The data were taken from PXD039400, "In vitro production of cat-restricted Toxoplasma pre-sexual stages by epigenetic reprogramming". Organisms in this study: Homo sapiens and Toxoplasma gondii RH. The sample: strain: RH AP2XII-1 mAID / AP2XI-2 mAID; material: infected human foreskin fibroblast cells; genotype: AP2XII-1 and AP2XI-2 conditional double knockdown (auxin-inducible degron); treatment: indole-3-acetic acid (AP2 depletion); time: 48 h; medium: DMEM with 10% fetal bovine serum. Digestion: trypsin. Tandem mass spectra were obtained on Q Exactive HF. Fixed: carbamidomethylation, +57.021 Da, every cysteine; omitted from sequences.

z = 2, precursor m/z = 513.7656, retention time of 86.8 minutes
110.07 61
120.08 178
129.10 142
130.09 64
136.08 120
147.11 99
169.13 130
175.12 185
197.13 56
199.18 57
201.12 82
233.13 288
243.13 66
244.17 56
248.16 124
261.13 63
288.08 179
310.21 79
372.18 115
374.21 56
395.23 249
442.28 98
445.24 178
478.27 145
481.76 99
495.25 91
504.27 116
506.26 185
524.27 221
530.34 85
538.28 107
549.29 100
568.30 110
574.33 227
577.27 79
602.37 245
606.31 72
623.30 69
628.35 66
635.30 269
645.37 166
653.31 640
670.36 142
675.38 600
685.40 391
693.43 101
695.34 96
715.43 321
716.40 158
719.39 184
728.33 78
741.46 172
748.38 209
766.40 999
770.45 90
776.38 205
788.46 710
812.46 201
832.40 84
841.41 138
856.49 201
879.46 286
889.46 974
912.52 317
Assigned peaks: 147.11 -> y1 +K; 248.16 -> y2 +T; 395.23 -> y3 +F; 524.27 -> y4 +E; 653.31 -> y5 +E; 766.40 -> y6 +L; 261.13 -> b2 +M[Oxidation]L; 374.21 -> b3 +L; 129.10 -> y1-H2O; 130.09 -> y1-NH3; 506.26 -> y4-H2O; 635.30 -> y5-H2O; 197.13 -> b2-CH4SO; 310.21 -> b3-CH4SO; 568.30 -> b5-CH4SO; 233.13 -> a2; 481.76 -> precursor-CH4SO(2+); 372.18 -> int LEE; 120.08 -> immonium F
Top hit: M[Oxidation]LLEEFTK
Confidence in the match: 0.99
Alternatives: none close
Mods: oxidation on M1
Elemental formula: C46H75N9O15S
Monoisotopic mass: 1025.5103 Da
Cleavages seen: 6 of 7
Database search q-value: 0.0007
Taxon: Toxoplasma gondii